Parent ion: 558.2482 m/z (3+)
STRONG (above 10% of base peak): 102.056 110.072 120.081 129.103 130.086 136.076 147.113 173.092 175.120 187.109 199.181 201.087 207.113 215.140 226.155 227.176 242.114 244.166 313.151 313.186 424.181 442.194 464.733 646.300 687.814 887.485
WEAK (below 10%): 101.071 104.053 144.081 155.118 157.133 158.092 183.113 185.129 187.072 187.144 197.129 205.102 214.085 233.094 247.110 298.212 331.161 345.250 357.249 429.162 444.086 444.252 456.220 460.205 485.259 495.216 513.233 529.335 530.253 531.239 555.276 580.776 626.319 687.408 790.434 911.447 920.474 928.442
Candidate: SFM[+15.9949]MTMPEEQNRR (prob. 85%); alternatively SFMM[+15.9949]TMPEEQNRR (prob. 5%)
Formula: C67H109N21O23S3
Precursor error: +3.6 ppm
Intensity explained: 20%
Observed mass: 1671.723 Da
Residues whose order the peaks leave open: S1-M3, P7-R12
Ions assigned, taking the likeliest candidate:
* 101.071 = imm(Q)
* 102.056 = imm(E)
* 104.053 = imm(M)
* 120.081 = imm(F)
* 158.092 = y1-NH3
* 175.120 = y1
* 207.113 = a2
* 456.220 = y7-NH3++
* 464.733 = y7++
* 530.253 = y8++
* 580.776 = y9++
* 646.300 = y10++
Probably mixed in: IIAESATALPK (2+), giving y1 147.113, b2 227.176, y2 244.166, b3 298.212, y3 357.249, y5 529.335, y9 887.485

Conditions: Sample details: material: cell pellet. Protein digestion was performed with trypsin. The experiment used Q Exactive as its mass spectrometer.